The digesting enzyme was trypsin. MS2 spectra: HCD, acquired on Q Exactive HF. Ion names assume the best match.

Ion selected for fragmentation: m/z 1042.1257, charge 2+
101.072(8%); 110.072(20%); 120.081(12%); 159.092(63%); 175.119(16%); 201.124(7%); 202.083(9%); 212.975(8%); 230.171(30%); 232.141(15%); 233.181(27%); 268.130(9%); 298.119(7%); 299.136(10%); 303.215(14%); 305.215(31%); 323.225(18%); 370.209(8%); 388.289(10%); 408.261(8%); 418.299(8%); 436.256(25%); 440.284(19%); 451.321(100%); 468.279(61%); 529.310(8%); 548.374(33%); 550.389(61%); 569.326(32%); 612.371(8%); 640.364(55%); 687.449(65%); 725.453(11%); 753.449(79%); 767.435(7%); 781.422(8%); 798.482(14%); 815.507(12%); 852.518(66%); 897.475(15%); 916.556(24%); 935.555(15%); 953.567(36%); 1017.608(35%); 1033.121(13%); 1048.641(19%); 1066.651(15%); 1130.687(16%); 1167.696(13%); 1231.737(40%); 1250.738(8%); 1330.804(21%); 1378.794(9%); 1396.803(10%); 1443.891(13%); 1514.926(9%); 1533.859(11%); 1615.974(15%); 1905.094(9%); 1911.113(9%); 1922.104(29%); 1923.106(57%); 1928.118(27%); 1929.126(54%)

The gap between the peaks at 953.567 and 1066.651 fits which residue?
The two peaks differ by 113.084; this matches leucine or isoleucine (L/I), residue mass 113.084.

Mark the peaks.
y1 +K[TMTpro] at 451.32, y2 +V at 550.39, y3 +H at 687.45, y4 +Q at 815.51, y5 +T at 916.56, y6 +T at 1017.61, y7 +L at 1130.69, y8 +T at 1231.74, y9 +V at 1330.80, y10 +L at 1443.89, y11 +A at 1514.93, y12 +T at 1615.97, b1 +[TMTpro]-Y at 468.28, b2 +T at 569.33, b3 +A at 640.36, b4 +L at 753.45, b5 +V at 852.52, b6 +T at 953.57, b7 +L at 1066.65, b8 +T at 1167.70, b10 +TQ at 1396.80, b11 +H at 1533.86, b11^2 at 767.44, y4-NH3 at 798.48, b6-H2O at 935.56, b7-H2O at 1048.64, b9-H2O at 1250.74, b10-H2O at 1378.79, a1 at 440.28, a3 at 612.37, a4 at 725.45, parent-H2O^2 at 1033.12, VT internal at 201.12, imm(Q) at 101.07, imm(H) at 110.07, intact tag at 305.22

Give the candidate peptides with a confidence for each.
[TMTpro]-YTALVTLTTQHVK[TMTpro] 99%